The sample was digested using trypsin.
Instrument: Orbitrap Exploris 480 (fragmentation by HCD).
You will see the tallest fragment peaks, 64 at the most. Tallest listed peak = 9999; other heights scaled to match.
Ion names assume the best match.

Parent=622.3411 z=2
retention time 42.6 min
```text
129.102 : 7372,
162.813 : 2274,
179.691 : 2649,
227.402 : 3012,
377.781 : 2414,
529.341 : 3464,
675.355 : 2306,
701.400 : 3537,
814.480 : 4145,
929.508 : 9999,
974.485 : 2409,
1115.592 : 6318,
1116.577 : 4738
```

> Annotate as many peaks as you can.
529.341  y5+
701.400  y7+
814.480  y8+
929.508  y9+
1115.592  y10+

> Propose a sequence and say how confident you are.
1) KWDLGDIIGAR - 99%